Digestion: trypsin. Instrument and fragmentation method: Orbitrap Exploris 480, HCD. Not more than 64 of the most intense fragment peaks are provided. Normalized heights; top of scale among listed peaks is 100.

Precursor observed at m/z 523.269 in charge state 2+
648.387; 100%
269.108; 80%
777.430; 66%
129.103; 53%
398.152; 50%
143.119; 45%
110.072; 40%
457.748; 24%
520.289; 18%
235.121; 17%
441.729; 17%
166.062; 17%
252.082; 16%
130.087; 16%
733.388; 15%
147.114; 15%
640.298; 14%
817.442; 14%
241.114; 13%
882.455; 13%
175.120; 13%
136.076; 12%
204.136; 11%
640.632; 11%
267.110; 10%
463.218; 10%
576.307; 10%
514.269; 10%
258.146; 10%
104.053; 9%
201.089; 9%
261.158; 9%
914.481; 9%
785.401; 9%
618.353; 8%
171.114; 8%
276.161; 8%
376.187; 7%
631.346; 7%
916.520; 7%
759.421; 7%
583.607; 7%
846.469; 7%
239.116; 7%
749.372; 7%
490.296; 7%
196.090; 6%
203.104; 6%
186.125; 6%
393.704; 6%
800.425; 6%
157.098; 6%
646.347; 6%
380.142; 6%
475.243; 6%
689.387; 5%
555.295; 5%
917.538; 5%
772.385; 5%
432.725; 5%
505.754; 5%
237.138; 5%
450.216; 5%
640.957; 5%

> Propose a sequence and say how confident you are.
MHEPTFRK
How sure: 0.95

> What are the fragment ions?
104.053 immonium M; 110.072 immonium H; 129.103 y1-H2O; 130.087 y1-NH3; 147.114 y1; 239.116 int HE-CO; 241.114 a2; 267.110 int HE; 269.108 b2; 380.142 b3-H2O; 398.152 b3; 450.216 b7++; 457.748 y7++; 514.269 prec-H2O++; 648.387 y5; 759.421 y6-H2O; 777.430 y6; 914.481 y7